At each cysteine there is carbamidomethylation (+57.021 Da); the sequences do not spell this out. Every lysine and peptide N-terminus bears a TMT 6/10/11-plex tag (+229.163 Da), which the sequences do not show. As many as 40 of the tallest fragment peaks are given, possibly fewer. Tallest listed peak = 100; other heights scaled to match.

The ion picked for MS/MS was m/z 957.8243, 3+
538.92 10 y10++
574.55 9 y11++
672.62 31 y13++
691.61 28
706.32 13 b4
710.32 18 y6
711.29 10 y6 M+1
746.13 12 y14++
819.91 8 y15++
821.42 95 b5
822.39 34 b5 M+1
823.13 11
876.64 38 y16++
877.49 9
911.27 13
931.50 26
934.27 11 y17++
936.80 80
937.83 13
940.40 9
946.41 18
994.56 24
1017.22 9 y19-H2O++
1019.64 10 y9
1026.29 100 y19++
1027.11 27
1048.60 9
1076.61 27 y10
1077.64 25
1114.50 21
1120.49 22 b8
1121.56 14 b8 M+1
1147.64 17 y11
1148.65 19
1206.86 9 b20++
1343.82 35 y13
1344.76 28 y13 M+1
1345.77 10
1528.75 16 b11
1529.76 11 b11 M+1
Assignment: IYAEDPSN[Deamidated]NFM[Oxidation]PVAGPLVHLSTPR (confidence 0.95)
Formula: C126[13C]4H200N31[15N]O39S | Theoretical neutral mass: 2870.4476 Da | Precursor error: +1.2 ppm | Bond coverage: 12 of 23 | Species: Homo sapiens | Measured neutral mass: 2870.451 Da

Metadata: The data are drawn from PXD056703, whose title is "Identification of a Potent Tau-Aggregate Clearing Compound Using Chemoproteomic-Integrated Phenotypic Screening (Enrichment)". The origin of the sample is Homo sapiens. The sample: strain: SH-SY5Y; material: cell lysate; extract: streptavidin enrichment of probe-labelled proteins. Enzyme: trypsin. MS2 spectra: CID, acquired on Orbitrap Fusion Lumos. Fragments were measured at unit resolution, so match them within 0.5 m/z.